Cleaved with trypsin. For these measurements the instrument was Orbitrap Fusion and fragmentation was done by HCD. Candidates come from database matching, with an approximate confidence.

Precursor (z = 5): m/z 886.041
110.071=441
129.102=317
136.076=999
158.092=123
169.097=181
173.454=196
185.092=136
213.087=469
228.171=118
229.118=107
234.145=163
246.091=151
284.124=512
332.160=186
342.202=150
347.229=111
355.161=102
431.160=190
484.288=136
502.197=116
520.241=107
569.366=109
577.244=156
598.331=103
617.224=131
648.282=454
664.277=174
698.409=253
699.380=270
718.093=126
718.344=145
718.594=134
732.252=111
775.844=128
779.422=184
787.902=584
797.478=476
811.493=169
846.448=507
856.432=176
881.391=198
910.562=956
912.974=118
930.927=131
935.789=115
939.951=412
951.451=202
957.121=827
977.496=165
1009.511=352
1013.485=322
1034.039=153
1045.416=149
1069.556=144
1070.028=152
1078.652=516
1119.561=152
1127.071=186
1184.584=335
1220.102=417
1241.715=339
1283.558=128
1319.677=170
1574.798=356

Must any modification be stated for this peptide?
Yes. To report: oxidation on M18.

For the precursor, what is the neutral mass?
Mass (neutral) 4425.169 Da, computed as (m/z − 1.00728) × 5.

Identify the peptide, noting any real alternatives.
VKVELEVLPAYMNAPDAM[+15.9949]ADDAIEIHPGTPNVYFTNHISK (prob. 85%) / VKVELEVLPAYM[+15.9949]NAPDAMADDAIEIHPGTPNVYFTNHISK (prob. 10%)
The peaks do not settle the modification site.

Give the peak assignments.
y2: 234.145
y3: 347.229
y4: 484.288
y5: 598.331
y6: 699.380
y7: 846.448
y8: 1009.511
y11: 1319.677
y14: 1574.798
y14++: 787.902
y15++: 856.432
y16++: 912.974
y17++: 977.496
y18++: 1034.039
y19++: 1069.556
y20++: 1127.071
y21++: 1184.584
y22++: 1220.102
y26+++: 957.121
b2: 228.171
b5: 569.366
b6: 698.409
b7: 797.478
b8: 910.562
b10: 1078.652
b11: 1241.715
b14++: 779.422
y1-H2O: 129.102
internal PA: 169.097
internal PD-CO: 185.092
internal PD: 213.087
internal VE: 229.118
internal MN: 246.091
internal APD: 284.124
internal PAY: 332.160
internal VEL: 342.202
internal APDA: 355.161
internal PDAM[+15.9949]: 431.160
internal PDAM[+15.9949]A: 502.197
internal PAYMN: 577.244
internal PDAM[+15.9949]AD: 617.224
internal PAYMNA: 648.282
Imm-H: 110.071
Imm-Y: 136.076